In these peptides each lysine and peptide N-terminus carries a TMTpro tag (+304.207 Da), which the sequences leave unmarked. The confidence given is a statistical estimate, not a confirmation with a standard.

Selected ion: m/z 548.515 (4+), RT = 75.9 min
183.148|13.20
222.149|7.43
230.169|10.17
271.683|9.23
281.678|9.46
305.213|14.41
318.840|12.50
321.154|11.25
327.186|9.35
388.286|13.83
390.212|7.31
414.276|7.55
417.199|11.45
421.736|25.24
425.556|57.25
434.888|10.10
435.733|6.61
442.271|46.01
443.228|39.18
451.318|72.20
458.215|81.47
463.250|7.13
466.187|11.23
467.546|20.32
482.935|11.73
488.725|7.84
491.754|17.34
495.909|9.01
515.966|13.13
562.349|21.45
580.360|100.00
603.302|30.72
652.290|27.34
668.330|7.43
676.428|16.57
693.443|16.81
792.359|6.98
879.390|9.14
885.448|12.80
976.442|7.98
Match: HPNYS(ph)PPGS(ph)PIEK
Probability: 99%
Modifications: phosphorylation on S5 and phosphorylation on S9
Elemental formula: C80[13C]14H147N19[15N]4O32P2
Monoisotopic mass: 2190.0409 Da
Explained intensity: 47%
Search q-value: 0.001
Residues the ladder does not order: P2-N3, Y4-P10
Peak identities: y2 580.360, y1 451.318, b1 442.271, b5-H3PO4 2+ 443.228, b9-H3PO4 2+ 652.290, y2-H2O 562.349, b6-H3PO4 2+ 491.754, y3 693.443, cleaved tag 305.213, b5-H3PO4 885.448, y2-H2O 2+ 281.678, b3 2+ 327.186, a1 414.276

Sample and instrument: Conditions of this sample: fraction: 5. Proteins were proteolysed with trypsin. Fragmentation used: HCD.